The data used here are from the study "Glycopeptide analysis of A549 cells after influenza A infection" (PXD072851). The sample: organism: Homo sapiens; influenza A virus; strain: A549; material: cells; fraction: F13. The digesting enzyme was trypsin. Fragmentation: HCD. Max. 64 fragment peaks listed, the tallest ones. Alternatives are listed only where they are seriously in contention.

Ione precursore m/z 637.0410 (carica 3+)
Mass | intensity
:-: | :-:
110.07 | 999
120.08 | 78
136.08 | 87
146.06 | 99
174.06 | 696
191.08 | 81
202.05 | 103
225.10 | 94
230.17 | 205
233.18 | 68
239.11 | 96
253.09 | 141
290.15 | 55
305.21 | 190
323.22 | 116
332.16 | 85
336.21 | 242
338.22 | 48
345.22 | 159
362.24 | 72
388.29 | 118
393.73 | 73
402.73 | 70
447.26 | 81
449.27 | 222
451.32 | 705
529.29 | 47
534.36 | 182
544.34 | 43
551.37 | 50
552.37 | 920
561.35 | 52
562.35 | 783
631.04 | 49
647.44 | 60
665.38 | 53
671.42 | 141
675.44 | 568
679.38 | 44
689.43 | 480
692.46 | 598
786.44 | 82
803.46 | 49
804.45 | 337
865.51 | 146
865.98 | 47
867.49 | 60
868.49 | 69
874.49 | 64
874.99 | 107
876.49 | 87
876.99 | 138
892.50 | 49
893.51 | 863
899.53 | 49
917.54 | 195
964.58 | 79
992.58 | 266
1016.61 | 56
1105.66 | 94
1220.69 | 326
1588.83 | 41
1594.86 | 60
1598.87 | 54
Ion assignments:
110.07 H immonium
552.37 y2
893.51 b5
562.35 b3
451.32 y1
675.44 b4
689.43 y3
804.45 y4
1220.69 b8
992.58 b6
336.21 y3-H2O²⁺
449.27 b2
917.54 y5
305.21 tag ion
534.36 a3
345.22 y3²⁺
865.51 a5
671.42 y3-H2O
253.09 internal DH
239.11 internal HT
225.10 internal DH-CO
1105.66 b7
332.16 internal LW(diox)
786.44 y4-H2O
964.58 a6
393.73 y4-H2O²⁺
362.24 b1
402.73 y4²⁺
647.44 a4
1016.61 y6
665.38 y8-H2O²⁺
631.04 parent-H2O³⁺
899.53 y5-H2O
679.38 b9²⁺
544.34 b3-H2O
Putative IDs: {"(tmtpro)-GSLLW(diox)VLDHTK(tmtpro)": "highly likely, 90%"}
Precursor mass error: +2.4 ppm; Matched intensity: 72%; Backbone bonds with an ion: 10 of 10; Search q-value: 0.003; Taxon: Homo sapiens